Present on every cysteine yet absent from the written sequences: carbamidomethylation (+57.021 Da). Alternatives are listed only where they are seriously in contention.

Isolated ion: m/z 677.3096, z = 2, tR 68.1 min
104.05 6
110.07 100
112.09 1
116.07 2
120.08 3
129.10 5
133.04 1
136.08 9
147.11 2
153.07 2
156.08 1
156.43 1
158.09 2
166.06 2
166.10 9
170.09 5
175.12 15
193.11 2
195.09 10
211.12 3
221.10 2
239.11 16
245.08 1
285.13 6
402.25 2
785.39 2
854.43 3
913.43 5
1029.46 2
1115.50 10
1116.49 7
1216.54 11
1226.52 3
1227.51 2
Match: HTSDEFYLGER [very likely]
Molecular formula: C59H84N16O21 | Theoretical neutral mass: 1352.5997 Da | Precursor mass error: +3.7 ppm | Share of listed intensity explained: 70% | Bonds covered: 4 of 10 | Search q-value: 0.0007 | Protein's organism: Glycine max | Neutral mass: 1352.605 Da | Residues the ladder does not order: S3-D4, E5-E10
Peak annotations:
immonium H	110.07
immonium R-NH3	112.09
immonium F	120.08
immonium Y	136.08
y1-NH3	158.09
y1	175.12
a2	211.12
b2-H2O	221.10
b2	239.11
int(DE)	245.08
y7	913.43
y9	1115.50
y10	1216.54

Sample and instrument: The sample analysed here came from Glycine max. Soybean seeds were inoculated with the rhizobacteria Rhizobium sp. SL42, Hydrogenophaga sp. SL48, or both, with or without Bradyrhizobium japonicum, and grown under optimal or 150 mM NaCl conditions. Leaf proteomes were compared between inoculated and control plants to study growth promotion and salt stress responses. Conditions of this sample: material: leaf; setting: growth chamber, vermiculite; time: 28 days after planting. Digestion protease: trypsin. The data come from Q Exactive HF.